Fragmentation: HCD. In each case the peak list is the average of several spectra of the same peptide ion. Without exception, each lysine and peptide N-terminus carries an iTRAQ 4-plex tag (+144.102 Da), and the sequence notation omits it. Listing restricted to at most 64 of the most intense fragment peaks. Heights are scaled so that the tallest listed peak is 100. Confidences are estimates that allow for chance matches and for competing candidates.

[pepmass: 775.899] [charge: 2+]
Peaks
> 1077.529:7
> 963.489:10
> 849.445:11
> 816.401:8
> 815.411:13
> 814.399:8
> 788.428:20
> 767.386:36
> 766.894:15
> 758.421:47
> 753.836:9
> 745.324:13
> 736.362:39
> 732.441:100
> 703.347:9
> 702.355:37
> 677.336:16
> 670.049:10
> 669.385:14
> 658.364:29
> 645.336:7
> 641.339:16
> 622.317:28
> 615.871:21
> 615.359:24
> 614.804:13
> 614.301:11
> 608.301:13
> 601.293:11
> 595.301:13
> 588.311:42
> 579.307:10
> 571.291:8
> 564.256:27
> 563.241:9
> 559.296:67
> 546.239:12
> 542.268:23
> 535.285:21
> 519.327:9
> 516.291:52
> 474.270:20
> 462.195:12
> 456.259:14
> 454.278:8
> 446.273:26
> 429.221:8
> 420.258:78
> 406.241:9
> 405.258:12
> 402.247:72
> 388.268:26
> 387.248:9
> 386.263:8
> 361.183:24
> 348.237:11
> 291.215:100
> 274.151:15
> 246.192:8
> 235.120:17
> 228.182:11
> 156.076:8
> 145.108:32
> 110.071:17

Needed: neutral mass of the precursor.
In daltons, 1549.783, from (m/z − 1.00728) × 2.

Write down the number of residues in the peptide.
The peptide is 11 residues long.

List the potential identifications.
ESINNINSDEK - firm

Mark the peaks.
145.11: cleaved tag | 274.15: b(1) | 291.22: y(1) | 361.18: b(2) | 402.25: y(2)-H2O | 420.26: y(2) | 446.27: a(3) | 456.26: b(3)-H2O | 474.27: b(3) | 535.29: y(3) | 588.31: b(4) | 622.32: y(4) | 702.36: b(5) | 703.35: b(5) 13C | 736.36: y(5) | 766.89: parent-H2O(2+) | 767.39: parent-NH3(2+) | 849.45: y(6) | 963.49: y(7) | 1077.53: y(8)

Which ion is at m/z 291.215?
m/z: 291.215 | Ion: y(1) | Description: the last residue (K), charge 1+

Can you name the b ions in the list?
b1, b2, b3, b4 and b5.

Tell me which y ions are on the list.
y1, y2, y3, y4, y5, y6, y7 and y8.